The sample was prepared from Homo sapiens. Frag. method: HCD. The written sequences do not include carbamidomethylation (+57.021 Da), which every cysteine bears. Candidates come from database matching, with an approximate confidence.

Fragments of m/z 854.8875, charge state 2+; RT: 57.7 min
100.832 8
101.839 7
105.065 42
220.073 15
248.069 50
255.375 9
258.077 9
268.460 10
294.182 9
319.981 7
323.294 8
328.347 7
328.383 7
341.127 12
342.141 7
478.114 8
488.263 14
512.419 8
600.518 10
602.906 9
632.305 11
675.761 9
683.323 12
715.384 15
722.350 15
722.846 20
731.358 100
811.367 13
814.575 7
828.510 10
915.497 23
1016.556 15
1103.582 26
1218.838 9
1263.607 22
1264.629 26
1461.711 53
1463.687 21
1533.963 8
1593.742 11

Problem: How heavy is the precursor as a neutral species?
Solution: Using (m/z − 1.00728) × 2, the mass is 1707.760 Da.

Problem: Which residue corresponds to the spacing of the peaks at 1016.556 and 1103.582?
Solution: The gap equals 87.026 and corresponds to serine (S), which has a residue mass of 87.032.

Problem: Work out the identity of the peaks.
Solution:
| m/z | ion |
|---|---|
| 294.182 | y2 +FK |
| 488.263 | y4 +GH |
| 715.384 | y6 +LN |
| 915.497 | y8 +SL |
| 1016.556 | y9 +T |
| 1103.582 | y10 +S |
| 1263.607 | y11 +C |
| 632.305 | y11^2 |
| 1461.711 | y13 +PT |
| 731.358 | y13^2 |
| 811.367 | y14^2 +C |
| 248.069 | b2 +SC |
| 722.350 | y13-H2O^2 |
| 722.846 | y13-NH3^2 |
| 220.073 | a2 |

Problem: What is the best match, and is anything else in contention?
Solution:
  SCPTCSTSLLNGHFK 0.90

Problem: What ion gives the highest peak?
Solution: The ion y13^2 gives the peak at m/z 731.358; it corresponds to the last 13 residues (PTCSTSLLNGHFK), charge 2+.

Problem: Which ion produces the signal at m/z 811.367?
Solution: The signal at m/z 811.367 is annotated y14^2: the last 14 residues (CPTCSTSLLNGHFK), charge 2+.

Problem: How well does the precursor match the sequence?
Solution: m/z (calc) = 854.8927; error = -6.1 ppm.